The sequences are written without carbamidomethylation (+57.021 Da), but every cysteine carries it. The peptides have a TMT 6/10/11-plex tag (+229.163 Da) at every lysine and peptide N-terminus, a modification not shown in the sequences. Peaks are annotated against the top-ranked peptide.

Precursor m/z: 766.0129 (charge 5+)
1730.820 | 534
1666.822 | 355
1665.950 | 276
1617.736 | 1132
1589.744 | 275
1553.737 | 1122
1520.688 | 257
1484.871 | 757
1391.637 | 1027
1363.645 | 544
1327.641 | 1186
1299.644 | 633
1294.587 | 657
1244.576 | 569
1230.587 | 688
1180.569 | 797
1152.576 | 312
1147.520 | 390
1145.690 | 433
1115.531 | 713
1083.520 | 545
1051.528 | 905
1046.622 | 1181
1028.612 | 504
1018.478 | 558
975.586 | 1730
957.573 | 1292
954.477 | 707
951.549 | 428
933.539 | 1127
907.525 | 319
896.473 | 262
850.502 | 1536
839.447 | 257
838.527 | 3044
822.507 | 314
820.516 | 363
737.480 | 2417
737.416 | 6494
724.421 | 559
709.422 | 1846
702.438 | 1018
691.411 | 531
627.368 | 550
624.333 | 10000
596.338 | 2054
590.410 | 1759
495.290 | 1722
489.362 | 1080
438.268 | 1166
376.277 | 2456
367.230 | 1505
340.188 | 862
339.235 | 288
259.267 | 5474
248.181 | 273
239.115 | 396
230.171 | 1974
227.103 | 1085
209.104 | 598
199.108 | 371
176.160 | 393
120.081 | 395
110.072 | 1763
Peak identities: 376.277 y1 | 489.362 y2 | 590.410 y3 | 737.480 y4 | 838.527 y5 | 975.586 y6 | 1046.622 y7 | 1145.690 y8 | 1484.871 y11 | 367.230 b1 | 438.268 b2 | 495.290 b3 | 624.333 b4 | 737.416 b5 | 850.502 b6 | 951.549 b7 | 820.516 y5-H2O | 957.573 y6-H2O | 1028.612 y7-H2O | 933.539 b7-H2O | 339.235 a1 | 596.338 a4 | 709.422 a5 | 822.507 a6 | 199.108 internal-TP | 209.104 internal-AH | 227.103 internal-PE | 239.115 internal-HT | 340.188 internal-PEL | 627.368 internal-PGKD | 724.421 internal-PPGKD | 110.072 imm. H | 120.081 imm. F | 230.171 tag ion
Proposed sequence: HAGELLTPPGKDEM(ox)DEFPELVAHTFTIK (confident)
Modified residues: oxidation on M14; Chemical formula: C165[13C]12H276N37[15N]3O51S; Bonds covered: 16 of 27; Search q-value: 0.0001; Protein match: Uncharacterized protein YqeH (yqeH, P54453); Position in protein: 299-326; Order not fixed by the main ion series: P8-F17, P18-L20

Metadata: The sample was obtained from Bacillus subtilis PY79. The sample: strain: PY79; material: mature spores; extract: high pH reversed-phase peptide fraction; fraction: 4. Digestion: trypsin. For these measurements the instrument was Orbitrap Fusion.